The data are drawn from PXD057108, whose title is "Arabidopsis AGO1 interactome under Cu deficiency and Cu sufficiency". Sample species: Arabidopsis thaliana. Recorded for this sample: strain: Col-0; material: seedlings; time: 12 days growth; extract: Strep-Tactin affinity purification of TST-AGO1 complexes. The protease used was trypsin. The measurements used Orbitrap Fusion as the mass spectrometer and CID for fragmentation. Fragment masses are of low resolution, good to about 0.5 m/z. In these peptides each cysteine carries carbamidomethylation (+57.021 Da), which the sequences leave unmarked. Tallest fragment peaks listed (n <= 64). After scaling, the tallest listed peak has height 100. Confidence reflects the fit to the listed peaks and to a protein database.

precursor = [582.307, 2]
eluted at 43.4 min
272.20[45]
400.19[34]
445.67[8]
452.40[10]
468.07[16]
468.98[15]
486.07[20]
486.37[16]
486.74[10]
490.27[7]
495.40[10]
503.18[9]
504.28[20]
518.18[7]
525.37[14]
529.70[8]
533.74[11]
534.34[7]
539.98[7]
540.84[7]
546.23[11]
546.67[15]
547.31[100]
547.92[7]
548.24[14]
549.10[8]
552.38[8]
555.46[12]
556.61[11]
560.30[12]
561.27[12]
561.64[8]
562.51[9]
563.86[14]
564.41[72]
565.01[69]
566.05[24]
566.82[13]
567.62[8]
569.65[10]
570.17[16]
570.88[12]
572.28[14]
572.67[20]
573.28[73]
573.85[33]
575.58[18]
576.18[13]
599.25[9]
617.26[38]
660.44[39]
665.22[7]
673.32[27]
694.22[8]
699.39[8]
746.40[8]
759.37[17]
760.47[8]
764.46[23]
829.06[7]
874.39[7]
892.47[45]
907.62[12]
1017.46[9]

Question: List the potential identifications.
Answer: SSTEVLFQPR [secure, 99%]

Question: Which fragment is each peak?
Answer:
y(2)	272.20
y(3)	400.19
y(8)^2	495.40
b(5)	504.28
y(4)	547.31
parent-H2O^2	573.28
b(6)-H2O	599.25
b(6)	617.26
y(5)	660.44
b(7)-H2O	746.40
y(6)	759.37
y(6) 13C	760.47
b(7)	764.46
b(8)-H2O	874.39
b(8)	892.47

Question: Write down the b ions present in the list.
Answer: b5, b6, b7 and b8.

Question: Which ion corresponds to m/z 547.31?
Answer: Peak m/z 547.31 -> y(4): the last 4 residues (FQPR), charge 1+.

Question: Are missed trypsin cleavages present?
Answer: There are none.